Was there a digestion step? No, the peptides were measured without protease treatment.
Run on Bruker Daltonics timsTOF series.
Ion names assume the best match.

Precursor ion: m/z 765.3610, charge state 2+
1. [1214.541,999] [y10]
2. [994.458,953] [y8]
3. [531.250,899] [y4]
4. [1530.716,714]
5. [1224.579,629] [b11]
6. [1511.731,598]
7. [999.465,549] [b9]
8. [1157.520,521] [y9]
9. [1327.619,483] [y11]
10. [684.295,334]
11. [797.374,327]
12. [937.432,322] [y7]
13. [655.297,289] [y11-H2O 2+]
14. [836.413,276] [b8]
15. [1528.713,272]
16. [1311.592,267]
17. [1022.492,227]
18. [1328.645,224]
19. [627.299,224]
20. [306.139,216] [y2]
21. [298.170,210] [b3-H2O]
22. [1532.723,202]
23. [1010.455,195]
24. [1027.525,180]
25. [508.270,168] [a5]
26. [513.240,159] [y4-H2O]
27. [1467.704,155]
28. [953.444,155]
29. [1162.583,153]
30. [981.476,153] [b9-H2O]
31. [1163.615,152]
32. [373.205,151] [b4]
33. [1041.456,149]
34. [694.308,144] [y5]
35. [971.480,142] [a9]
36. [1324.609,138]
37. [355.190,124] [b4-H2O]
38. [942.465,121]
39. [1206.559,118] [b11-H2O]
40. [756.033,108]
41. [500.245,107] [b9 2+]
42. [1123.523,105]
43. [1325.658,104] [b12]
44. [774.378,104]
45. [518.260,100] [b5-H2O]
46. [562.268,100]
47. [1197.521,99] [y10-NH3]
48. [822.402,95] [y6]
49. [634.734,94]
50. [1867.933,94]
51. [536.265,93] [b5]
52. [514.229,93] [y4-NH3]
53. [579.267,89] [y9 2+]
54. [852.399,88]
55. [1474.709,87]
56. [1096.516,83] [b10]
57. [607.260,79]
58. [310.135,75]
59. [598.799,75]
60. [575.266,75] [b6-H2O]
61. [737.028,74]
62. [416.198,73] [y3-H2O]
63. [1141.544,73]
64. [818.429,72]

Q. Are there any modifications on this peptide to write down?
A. No, none to report.

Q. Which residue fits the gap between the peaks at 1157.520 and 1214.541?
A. A gap of 57.021 fits glycine (G), residue mass 57.021.

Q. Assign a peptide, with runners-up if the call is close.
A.
- TTIGYGDKYPQTW [high]

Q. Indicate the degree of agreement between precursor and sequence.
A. With a calculated m/z of 765.3672, the error comes to -8.1 ppm.